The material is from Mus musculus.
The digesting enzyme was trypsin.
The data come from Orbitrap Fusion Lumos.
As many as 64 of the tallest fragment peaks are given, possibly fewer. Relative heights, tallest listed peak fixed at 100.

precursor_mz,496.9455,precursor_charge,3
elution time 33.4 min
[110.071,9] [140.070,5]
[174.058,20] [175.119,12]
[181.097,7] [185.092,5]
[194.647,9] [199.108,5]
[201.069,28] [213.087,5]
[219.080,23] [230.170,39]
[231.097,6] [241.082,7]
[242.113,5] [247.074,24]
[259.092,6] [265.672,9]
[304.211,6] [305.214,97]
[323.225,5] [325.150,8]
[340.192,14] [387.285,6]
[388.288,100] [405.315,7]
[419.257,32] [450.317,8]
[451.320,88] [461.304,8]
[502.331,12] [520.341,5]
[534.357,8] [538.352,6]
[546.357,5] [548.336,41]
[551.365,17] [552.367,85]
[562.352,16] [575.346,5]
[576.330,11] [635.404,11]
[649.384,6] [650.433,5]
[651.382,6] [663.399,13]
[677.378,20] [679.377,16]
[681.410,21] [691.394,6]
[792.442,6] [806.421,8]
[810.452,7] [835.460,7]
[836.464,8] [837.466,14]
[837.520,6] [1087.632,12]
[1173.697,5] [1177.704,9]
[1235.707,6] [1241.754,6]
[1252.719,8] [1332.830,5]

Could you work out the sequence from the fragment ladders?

The precursor, m/z 496.9455 with charge state 3+, has neutral mass 1487.815 Da.

We read the y series from the C-terminus, starting from water plus a proton (19.018):
y1 451.320: +432.302 = K(+304.21)
y2 552.367: +101.047 = T
y3 681.410: +129.043 = E
y4 810.452: +129.042 = E
Final y -> MH+: 678.37 = residues not identified by this step

b series (read from the N-terminus; start 1.007, a proton):
b2 247.074: +246.067 = a gap that may be D + M (this step gives no order)
b3 679.377: +432.303 = K(+304.21)

The steps fix {246.067}K[TMTpro]EETK[TMTpro], where a mass stands for residues that they leave open.

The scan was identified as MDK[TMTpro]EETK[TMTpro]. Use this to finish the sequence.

Gap 246.067 -> MD (246.067)
The whole peptide comes to 1487.815 Da, against 1487.815 measured.

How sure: very strong
Fragment assignments: 219.080 a2, 247.074 b2, 305.214 whole tag, 340.192 b3(2+), 451.320 y1, 534.357 y2-18, 552.367 y2, 651.382 a3, 663.399 y3-18, 677.378 internal-DK[TMTpro]E, 679.377 b3, 681.410 y3, 691.394 internal-K[TMTpro]EE, 792.442 y4-18, 806.421 internal-DK[TMTpro]EE, 810.452 y4